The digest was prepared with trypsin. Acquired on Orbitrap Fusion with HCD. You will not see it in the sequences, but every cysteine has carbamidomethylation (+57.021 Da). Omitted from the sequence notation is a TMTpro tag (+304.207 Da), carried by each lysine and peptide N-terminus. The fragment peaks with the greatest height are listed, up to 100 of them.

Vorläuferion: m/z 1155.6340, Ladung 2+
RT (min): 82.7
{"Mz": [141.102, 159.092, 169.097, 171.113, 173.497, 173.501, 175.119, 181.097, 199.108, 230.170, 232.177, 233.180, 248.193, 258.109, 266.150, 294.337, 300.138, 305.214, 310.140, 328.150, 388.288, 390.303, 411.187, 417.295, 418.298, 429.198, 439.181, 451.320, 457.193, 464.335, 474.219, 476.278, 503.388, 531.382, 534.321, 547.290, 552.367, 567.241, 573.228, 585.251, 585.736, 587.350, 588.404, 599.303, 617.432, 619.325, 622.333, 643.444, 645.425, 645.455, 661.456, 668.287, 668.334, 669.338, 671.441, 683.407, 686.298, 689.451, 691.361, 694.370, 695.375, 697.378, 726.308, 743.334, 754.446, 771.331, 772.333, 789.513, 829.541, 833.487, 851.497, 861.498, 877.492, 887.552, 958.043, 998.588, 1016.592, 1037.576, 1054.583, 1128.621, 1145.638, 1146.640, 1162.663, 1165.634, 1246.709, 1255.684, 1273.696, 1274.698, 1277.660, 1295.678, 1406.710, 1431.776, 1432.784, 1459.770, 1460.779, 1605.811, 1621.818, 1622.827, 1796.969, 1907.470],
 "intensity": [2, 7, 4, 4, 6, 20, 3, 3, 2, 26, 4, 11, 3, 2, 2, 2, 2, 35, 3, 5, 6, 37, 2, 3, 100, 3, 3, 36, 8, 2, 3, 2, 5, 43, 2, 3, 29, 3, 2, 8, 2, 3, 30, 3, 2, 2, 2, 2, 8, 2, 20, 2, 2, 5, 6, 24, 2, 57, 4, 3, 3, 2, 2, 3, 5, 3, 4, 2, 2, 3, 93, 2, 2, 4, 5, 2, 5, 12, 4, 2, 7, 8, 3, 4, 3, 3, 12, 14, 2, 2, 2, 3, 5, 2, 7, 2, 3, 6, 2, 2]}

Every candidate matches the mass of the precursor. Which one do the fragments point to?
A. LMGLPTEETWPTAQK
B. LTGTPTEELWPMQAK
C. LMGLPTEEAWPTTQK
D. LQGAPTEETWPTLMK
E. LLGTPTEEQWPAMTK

E (LLGTPTEEQWPAMTK).

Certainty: 99%
Fragment assignments: int(PA-CO) at 141.102, imm(W) at 159.092, int(PA) at 169.097, int(LG) at 171.113, int(TP-H2O) at 181.097, int(TP) at 199.108, int(EQ) at 258.109, int(PAM) at 300.138, tag ion at 305.214, int(PTE-H2O) at 310.140, int(PTE) at 328.150, a1 at 390.303, b1 at 418.298, int(TPTE) at 429.198, y1 at 451.320, int(PTEE) at 457.193, a2 at 503.388, b2 at 531.382, y2 at 552.367, int(EEQW) at 573.228, int(PTEEQ) at 585.251, b3 at 588.404, a4 at 661.456, b4-H2O at 671.441, y3 at 683.407, b4 at 689.451, y4 at 754.446, int(PTEEQW) at 771.331, y5-H2O at 833.487, y5 at 851.497, b6 at 887.552, b7-H2O at 998.588, b7 at 1016.592, y6 at 1037.576, b8 at 1145.638, precursor-H2O++ at 1146.640, y7 at 1165.634, b9-H2O at 1255.684, b9 at 1273.696, b9 isotope at 1274.698, y8-NH3 at 1277.660, a10 at 1431.776, b10 at 1459.770, y11 at 1621.818, y11 isotope at 1622.827